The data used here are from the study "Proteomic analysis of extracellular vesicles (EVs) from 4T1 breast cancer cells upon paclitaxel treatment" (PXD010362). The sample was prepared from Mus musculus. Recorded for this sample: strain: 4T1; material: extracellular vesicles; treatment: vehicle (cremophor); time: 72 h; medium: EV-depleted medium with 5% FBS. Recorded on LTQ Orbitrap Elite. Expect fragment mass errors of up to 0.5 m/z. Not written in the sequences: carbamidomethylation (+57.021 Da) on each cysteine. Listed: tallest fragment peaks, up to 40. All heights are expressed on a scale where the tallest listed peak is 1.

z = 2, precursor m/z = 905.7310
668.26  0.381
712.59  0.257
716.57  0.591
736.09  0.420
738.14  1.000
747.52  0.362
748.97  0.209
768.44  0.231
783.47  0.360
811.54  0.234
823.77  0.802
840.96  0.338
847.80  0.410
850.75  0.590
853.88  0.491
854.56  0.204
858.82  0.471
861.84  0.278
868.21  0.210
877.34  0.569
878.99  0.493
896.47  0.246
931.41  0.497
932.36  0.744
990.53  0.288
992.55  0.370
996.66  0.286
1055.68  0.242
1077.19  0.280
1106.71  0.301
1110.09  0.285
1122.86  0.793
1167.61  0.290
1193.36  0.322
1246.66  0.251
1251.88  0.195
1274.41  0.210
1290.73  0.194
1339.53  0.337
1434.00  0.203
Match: unidentified
Precursor neutral mass: 1809.447 Da